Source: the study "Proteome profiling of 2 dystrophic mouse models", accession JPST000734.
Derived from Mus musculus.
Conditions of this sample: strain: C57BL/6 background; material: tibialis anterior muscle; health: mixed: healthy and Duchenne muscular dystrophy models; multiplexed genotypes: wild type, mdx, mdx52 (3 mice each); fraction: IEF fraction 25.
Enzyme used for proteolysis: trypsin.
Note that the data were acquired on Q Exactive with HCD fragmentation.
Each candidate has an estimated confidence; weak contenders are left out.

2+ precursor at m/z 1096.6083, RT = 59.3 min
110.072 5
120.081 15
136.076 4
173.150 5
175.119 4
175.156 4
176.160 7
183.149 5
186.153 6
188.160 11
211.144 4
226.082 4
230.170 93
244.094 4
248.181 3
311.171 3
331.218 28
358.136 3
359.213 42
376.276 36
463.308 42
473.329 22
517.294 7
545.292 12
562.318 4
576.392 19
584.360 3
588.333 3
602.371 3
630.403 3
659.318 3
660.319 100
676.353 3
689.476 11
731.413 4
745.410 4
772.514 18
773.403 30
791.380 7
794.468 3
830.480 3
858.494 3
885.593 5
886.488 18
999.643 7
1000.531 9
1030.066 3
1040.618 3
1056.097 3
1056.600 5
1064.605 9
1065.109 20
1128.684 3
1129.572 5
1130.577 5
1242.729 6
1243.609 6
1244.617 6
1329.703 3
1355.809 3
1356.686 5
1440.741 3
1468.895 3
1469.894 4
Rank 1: [+229.1629]-EWDLLNENIM[+15.9949]LLSK[+229.1629]
Estimated confidence: 0.99
Runners-up: none close
Theoretical neutral mass: 2191.1964 Da; Precursor error: +2.6 ppm; Intensity explained: 78%; Cleavages seen: 12 of 13; Species: Mus musculus; Neutral mass: 2191.202 Da
Fragment annotation: y1 = 376.276, y2 = 463.308, y3 = 576.392, y4 = 689.476, b1 = 359.213, b2 = 545.292, b3 = 660.319, b4 = 773.403, b5 = 886.488, b6 = 1000.531, b7 = 1129.572, b8 = 1243.609, y5-CH4SO = 772.514, y6-CH4SO = 885.593, y7-CH4SO = 999.643, y8-CH4SO = 1128.684, y8-NH3²⁺ = 588.333, y9-CH4SO = 1242.729, y10-CH4SO = 1355.809, y11-CH4SO = 1468.895, a1 = 331.218, a2 = 517.294, a4 = 745.410, a5 = 858.494, prec-CH4SO²⁺ = 1064.605, internal NE-H2O = 226.082, internal NE = 244.094, internal NEN = 358.136, cleaved tag = 230.170, prec-CH4SO²⁺ 13C = 1065.109, b7 13C = 1130.577, b8 13C = 1244.617, y11-CH4SO 13C = 1469.894